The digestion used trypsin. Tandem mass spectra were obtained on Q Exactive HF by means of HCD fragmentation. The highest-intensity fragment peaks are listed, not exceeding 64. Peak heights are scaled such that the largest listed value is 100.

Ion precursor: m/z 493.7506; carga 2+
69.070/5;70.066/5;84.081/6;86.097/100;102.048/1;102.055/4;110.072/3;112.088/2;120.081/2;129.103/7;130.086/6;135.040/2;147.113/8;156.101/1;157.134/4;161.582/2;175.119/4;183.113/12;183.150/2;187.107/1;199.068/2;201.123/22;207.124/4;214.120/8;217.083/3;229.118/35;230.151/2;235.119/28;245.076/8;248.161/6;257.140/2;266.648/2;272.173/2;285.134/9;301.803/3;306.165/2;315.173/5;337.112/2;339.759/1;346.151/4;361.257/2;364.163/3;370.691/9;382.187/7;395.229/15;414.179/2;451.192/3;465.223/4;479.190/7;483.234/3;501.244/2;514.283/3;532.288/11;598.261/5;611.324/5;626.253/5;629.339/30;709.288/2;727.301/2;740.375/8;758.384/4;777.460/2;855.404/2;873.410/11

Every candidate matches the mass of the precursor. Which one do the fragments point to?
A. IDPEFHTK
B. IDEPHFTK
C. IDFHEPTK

(B)
Count the b and y ions that match: 7 for A, 10 for B and 7 for C.

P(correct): 99%
Marked peaks: 70.066 (immonium P); 84.081 (immonium K-NH3); 86.097 (immonium L/I); 102.055 (immonium E); 110.072 (immonium H); 120.081 (immonium F); 129.103 (y1-H2O+); 130.086 (y1-NH3+); 147.113 (y1+); 201.123 (a2+); 207.124 (internal PH-CO); 217.083 (internal DE-CO); 229.118 (b2+); 230.151 (y2-H2O+); 235.119 (internal PH); 245.076 (internal DE); 248.161 (y2+); 257.140 (internal HF-CO); 266.648 (y4++); 285.134 (internal HF); 315.173 (y5++); 346.151 (internal EPH-H2O); 364.163 (internal EPH); 370.691 (y6-H2O++); 382.187 (internal PHF); 395.229 (y3+); 479.190 (internal DEPH); 483.234 (internal PHFT); 514.283 (y4-H2O+); 532.288 (y4+); 611.324 (y5-H2O+); 629.339 (y5+); 740.375 (y6-H2O+); 758.384 (y6+); 855.404 (y7-H2O+); 873.410 (y7+)